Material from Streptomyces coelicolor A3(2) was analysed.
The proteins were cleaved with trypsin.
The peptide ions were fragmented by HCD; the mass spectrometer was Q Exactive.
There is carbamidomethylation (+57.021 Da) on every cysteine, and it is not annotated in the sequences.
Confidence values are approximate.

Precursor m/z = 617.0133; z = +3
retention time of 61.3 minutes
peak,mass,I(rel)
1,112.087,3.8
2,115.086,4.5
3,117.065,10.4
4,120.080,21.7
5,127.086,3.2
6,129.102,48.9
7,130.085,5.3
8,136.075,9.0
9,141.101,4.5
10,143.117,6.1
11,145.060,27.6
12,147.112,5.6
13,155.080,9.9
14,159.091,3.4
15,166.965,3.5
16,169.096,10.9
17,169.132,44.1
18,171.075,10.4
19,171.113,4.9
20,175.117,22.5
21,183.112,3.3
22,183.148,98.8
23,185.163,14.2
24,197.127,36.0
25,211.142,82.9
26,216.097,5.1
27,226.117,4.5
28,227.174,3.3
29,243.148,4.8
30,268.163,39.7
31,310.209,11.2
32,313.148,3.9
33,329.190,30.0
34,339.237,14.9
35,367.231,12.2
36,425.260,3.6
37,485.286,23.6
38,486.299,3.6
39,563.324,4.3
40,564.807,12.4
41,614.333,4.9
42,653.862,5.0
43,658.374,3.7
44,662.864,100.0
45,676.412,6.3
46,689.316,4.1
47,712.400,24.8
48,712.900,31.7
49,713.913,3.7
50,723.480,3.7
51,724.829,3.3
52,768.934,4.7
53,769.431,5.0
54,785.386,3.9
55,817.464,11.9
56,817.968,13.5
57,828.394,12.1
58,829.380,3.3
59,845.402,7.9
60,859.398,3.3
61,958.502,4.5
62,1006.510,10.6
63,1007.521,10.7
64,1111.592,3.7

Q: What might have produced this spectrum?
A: SGAPIVPVAVLGSTDRPGR (prob. 0.99)

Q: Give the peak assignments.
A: 175.117 y1; 329.190 y3; 485.286 y4; 243.148 y4^2; 845.402 y8; 958.502 y9; 564.807 y11^2; 614.333 y12^2; 662.864 y13^2; 712.400 y14^2; 768.934 y15^2; 817.464 y16^2; 145.060 b2; 216.097 b3; 313.148 b4; 828.394 y8-17; 1111.592 y11-17; 653.862 y13-18^2; 117.065 a2; 226.117 int. GAP; 268.163 int. PVA; 310.209 int. PIV; 367.231 int. VPVA; 112.087 immonium R-17; 712.900 y14^2 isotope; 769.431 y15^2 isotope; 817.968 y16^2 isotope

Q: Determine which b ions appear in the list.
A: b2, b3 and b4.